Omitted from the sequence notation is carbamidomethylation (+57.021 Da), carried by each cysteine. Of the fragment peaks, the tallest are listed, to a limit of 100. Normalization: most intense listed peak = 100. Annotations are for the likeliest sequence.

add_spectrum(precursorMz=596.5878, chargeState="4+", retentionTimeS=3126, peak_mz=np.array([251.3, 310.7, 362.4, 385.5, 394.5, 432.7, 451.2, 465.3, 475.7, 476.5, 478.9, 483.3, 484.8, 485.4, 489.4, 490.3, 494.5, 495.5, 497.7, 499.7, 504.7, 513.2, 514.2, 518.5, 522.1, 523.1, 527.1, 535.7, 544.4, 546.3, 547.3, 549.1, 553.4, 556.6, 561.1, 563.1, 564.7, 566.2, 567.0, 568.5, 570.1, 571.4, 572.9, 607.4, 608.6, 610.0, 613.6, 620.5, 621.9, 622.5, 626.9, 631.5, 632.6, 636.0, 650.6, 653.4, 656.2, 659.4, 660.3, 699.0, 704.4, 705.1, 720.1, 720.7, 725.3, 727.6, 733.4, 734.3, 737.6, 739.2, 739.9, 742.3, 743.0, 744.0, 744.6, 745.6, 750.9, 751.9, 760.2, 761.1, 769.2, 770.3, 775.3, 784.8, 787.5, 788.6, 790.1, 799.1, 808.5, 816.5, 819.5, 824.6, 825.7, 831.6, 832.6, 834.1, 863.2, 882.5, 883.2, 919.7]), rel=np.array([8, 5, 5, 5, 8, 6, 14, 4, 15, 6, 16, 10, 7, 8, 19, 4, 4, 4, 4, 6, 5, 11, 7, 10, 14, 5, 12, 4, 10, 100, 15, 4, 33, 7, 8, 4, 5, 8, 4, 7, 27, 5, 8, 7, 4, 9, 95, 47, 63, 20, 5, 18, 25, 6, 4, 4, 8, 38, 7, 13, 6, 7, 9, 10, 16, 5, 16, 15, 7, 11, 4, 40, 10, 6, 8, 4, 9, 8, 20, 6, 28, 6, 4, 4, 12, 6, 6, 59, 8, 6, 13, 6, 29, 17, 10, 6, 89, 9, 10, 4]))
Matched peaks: 546.3 [y5]; 863.2 [b17++]; 621.9 [b12++ or y18+++]; 620.5 [b6]; 742.3 [y14++ or b15++]; 659.4 [y6]; 489.4 [y4]; 547.3 [y5 13C]; 699.0 [b14++ or b21+++]; 787.5 [y7]; 882.5 [y17++ or y8-H2O]; 660.3 [y6 13C]; 490.3 [y4 13C]
Possible sequences:
* GRLPPVPALNRAPGSLQLGAQDR 0.99
Molecular formula: C103H175N35O30 | Calculated monoisotopic mass: 2382.3244 Da | Precursor mass error: -1.0 ppm | Explained intensity: 33% | Backbone bonds with an ion: 5 of 22 | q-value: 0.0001 | Protein: hexokinase (HK3, A0A8V0Y5M6) | Protein positions: 130-152 | Neutral mass: 2382.322 Da | Residues whose order the peaks leave open: G1-V6, P7-L16, A20-R23

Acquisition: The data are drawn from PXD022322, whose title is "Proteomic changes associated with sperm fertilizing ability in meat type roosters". Species: Gallus gallus. Sample details: material: spermatozoa. Proteins were subjected to digestion with trypsin. Data acquired on LTQ Orbitrap Velos. Fragment tolerance: 0.5 m/z.